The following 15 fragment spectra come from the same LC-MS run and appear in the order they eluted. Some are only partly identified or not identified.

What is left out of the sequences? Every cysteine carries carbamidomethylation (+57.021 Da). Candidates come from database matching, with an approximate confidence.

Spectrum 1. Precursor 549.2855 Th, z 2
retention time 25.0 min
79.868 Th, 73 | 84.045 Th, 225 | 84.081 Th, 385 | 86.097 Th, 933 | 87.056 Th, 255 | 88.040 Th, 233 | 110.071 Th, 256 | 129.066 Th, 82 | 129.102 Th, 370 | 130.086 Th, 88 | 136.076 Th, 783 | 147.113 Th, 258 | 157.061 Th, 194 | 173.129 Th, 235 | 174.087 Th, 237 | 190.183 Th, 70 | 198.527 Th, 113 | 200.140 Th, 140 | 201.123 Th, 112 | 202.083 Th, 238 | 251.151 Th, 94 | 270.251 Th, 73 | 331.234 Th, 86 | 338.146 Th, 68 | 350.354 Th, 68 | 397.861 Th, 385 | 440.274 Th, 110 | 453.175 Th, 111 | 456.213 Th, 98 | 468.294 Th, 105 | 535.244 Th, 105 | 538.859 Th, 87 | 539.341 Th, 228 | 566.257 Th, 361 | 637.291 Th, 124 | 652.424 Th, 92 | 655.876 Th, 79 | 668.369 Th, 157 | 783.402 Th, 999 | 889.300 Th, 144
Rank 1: NSLDAEHLAK
Estimated confidence: 90%
What each peak is: Imm-E-H2O 84.045, Imm-K-NH3 84.081, Imm-L/I 86.097, a(1) 87.056, Imm-D 88.040, Imm-H 110.071, y(1)-H2O 129.102, y(1)-NH3 130.086, y(1) 147.113, a(2) 174.087, y(2)-H2O 200.140, y(2)-NH3 201.123, b(2) 202.083, int. HL 251.151, y(3) 331.234, int. AEH 338.146, int. DAEH 453.175, y(4) 468.294, y(6) 668.369, y(7) 783.402

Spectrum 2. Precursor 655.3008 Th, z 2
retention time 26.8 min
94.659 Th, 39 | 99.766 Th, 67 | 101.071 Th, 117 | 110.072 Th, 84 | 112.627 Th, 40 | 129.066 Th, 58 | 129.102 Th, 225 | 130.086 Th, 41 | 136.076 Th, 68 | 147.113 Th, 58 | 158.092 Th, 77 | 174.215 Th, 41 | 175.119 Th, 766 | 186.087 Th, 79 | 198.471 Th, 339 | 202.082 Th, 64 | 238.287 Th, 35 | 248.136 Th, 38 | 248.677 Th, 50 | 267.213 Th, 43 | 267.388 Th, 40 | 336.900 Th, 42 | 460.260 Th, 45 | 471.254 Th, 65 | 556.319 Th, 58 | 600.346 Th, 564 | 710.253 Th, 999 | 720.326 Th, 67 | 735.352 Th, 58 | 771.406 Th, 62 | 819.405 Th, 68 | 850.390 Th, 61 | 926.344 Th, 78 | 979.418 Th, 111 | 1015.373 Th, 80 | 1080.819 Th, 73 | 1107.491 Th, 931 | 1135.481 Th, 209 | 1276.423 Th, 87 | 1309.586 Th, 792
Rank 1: unassigned

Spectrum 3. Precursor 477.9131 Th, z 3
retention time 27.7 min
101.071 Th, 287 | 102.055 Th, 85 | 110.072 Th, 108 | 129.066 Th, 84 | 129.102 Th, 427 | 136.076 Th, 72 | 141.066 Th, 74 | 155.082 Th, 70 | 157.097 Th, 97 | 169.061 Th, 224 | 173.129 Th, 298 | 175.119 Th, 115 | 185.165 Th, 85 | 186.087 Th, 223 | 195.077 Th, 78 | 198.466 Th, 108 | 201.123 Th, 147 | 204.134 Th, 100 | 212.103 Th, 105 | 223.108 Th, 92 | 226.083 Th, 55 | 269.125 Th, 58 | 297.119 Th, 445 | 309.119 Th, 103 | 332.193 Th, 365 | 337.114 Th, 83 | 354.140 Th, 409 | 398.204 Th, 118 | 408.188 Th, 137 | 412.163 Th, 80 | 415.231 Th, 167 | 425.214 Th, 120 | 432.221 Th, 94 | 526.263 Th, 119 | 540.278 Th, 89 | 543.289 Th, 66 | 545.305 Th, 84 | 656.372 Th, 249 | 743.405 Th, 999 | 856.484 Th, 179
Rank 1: unknown

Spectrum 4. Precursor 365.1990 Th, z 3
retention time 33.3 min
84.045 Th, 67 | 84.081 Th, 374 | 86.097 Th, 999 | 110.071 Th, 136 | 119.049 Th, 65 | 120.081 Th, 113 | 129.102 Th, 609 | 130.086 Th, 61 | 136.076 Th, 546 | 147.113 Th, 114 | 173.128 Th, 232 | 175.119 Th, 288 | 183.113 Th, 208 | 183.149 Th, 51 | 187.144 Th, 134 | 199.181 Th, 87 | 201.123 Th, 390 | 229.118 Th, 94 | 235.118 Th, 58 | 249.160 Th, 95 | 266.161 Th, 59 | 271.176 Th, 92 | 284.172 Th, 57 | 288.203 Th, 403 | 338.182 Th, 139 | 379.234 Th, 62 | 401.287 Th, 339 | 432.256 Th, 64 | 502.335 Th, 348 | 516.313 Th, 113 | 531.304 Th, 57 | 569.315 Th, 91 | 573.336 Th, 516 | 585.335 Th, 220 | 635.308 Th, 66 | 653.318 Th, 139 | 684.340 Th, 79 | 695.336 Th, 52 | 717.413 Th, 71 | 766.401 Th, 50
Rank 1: SVEVYDLLR
Estimated confidence: 50%
Also possible: another sequence or form 50%
What each peak is: Imm-E-H2O 84.045, Imm-L/I 86.097, Imm-Y 136.076, y(1) 175.119, y(2)-NH3 271.176, y(2) 288.203, y(3) 401.287, y(4) 516.313

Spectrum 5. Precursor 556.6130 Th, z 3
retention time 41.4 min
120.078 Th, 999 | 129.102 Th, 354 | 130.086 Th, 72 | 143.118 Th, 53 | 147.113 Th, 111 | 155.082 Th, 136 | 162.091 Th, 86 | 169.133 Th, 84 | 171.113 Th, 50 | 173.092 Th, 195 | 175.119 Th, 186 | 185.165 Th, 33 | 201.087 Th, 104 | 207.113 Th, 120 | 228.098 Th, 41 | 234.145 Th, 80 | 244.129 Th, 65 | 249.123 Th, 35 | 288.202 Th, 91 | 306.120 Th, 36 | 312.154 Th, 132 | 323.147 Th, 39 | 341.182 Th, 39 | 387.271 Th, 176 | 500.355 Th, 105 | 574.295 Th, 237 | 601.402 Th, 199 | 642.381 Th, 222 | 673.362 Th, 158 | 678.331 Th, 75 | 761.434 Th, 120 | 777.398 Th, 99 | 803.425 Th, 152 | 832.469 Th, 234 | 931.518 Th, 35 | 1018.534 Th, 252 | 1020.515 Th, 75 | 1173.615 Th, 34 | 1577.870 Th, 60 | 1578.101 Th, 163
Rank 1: AEEFAVDKVTEDVSK picked at isotope +1
Estimated confidence: 90%
What each peak is: y(1)-H2O 129.102, y(1)-NH3 130.086, y(1) 147.113, a(2) 173.092, b(2) 201.087, y(2) 234.145, y(6) 678.331, y(7) 777.398, y(9) 1020.515

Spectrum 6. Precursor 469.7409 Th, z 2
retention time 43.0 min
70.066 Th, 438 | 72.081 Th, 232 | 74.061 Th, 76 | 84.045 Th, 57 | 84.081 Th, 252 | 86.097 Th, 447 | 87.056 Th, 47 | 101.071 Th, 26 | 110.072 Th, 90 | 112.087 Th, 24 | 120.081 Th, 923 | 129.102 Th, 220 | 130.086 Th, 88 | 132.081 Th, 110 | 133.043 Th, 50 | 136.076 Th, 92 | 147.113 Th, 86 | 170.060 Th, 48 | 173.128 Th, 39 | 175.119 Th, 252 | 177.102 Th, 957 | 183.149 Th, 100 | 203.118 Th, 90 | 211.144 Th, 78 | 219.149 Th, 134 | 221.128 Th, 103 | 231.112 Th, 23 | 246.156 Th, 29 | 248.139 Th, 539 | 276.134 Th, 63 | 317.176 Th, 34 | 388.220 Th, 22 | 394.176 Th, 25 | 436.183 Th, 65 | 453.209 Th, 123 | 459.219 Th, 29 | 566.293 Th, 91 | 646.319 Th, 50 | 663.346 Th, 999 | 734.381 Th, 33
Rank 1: not identified

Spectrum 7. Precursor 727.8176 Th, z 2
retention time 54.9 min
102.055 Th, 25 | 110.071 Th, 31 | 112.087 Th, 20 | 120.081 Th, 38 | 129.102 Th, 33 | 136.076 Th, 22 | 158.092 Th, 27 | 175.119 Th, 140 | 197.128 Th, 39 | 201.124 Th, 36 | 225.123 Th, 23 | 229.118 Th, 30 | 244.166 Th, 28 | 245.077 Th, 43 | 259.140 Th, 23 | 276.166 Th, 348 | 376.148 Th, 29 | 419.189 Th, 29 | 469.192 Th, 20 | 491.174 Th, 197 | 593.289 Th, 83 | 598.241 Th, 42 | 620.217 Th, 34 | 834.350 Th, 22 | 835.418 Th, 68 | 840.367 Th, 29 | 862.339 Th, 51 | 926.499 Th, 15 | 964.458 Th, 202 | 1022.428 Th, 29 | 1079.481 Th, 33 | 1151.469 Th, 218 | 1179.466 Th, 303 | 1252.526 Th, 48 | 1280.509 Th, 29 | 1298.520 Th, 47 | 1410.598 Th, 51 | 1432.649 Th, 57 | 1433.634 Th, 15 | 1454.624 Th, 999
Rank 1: unidentified

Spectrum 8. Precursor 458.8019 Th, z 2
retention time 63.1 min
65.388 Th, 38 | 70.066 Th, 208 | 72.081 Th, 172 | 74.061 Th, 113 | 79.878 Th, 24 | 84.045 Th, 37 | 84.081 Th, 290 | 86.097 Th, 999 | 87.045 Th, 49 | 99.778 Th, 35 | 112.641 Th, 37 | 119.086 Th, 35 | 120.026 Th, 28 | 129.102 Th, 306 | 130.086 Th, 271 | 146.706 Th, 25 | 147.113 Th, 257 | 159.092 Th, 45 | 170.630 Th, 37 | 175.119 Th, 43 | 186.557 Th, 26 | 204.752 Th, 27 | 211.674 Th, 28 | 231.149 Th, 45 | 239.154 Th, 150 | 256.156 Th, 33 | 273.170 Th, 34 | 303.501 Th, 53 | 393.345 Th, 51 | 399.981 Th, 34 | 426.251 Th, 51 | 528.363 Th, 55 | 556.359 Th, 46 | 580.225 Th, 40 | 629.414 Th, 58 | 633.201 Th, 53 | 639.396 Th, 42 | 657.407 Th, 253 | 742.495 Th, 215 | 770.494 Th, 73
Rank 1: no confident match

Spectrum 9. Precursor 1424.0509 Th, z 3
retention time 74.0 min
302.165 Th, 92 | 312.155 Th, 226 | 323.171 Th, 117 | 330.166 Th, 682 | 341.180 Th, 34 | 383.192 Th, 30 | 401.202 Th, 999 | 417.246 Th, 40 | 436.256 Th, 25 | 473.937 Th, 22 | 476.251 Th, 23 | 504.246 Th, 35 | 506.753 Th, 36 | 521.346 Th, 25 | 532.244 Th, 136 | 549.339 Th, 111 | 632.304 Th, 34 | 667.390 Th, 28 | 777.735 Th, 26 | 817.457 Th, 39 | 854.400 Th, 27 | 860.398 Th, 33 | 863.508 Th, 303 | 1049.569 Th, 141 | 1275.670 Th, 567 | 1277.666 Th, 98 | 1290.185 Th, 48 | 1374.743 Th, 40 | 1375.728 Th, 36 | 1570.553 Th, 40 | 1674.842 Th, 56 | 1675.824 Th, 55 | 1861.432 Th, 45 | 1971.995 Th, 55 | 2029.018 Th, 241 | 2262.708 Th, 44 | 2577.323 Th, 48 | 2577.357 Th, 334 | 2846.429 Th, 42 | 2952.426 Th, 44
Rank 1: no reliable match

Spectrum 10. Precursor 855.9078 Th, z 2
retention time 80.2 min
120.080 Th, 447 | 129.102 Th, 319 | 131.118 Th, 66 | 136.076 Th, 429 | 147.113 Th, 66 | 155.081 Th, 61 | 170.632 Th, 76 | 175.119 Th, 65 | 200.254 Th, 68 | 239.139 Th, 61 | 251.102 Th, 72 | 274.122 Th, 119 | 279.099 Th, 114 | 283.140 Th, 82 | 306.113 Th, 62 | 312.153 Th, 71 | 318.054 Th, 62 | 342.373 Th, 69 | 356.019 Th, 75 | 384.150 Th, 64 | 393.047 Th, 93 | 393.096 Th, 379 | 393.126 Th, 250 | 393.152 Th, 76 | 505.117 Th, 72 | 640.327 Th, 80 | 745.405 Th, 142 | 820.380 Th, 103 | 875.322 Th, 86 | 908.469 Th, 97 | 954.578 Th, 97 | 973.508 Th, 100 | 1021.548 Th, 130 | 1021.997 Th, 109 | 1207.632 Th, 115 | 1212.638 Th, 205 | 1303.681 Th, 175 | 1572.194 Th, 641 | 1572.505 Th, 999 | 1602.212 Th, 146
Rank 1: YDEPGQLYYLFFR
Estimated confidence: 85%
Also possible: another sequence or form 15%
What each peak is: Imm-F 120.080, Imm-Y 136.076, y(1) 175.119, a(2) 251.102, b(2) 279.099, int. PGQ 283.140, y(5) 745.405, y(6) 908.469, y(7) 1021.548, y(10) 1303.681

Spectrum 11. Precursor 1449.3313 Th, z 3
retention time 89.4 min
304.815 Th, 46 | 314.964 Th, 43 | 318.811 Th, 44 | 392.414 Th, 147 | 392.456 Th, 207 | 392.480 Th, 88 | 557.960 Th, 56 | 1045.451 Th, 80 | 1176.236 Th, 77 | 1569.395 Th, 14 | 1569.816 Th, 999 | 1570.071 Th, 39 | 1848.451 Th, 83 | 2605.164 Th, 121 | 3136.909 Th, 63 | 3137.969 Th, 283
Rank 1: none found

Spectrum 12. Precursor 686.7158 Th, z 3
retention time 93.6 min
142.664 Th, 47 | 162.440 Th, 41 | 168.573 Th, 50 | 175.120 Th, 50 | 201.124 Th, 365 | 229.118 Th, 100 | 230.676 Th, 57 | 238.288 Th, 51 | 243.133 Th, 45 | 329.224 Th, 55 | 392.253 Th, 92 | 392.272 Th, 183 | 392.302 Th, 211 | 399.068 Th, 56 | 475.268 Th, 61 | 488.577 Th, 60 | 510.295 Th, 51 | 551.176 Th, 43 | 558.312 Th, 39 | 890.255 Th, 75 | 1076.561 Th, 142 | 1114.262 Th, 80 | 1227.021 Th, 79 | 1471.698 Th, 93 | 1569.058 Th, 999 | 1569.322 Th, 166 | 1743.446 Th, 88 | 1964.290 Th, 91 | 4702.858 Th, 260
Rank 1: no peptide assigned

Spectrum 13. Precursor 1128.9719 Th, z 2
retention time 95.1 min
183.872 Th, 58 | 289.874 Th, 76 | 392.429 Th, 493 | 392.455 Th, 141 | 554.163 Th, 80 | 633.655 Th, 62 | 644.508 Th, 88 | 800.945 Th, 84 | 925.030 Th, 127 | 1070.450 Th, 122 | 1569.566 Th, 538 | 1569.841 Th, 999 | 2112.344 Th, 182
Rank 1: unassigned

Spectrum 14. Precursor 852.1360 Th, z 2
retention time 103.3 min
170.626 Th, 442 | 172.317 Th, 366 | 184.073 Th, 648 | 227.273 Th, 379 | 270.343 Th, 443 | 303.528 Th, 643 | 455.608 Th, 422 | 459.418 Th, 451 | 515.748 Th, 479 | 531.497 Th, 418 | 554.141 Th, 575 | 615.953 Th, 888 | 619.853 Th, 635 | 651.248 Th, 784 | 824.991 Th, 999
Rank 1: not identified

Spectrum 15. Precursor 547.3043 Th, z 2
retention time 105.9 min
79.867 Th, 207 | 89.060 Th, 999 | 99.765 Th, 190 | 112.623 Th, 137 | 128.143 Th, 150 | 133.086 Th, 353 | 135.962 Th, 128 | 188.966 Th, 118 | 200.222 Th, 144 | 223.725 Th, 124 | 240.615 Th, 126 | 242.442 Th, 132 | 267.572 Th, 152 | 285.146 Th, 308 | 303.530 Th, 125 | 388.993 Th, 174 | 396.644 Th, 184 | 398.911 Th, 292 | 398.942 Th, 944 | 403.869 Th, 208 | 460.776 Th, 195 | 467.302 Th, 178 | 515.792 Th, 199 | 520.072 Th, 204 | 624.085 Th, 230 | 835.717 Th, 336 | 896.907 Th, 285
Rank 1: unknown

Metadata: Biological source: Schistosoma mansoni. Recorded for this sample: material: esophageal fragment; time: adult, 45 days after mouse infection. The proteins had been digested by trypsin.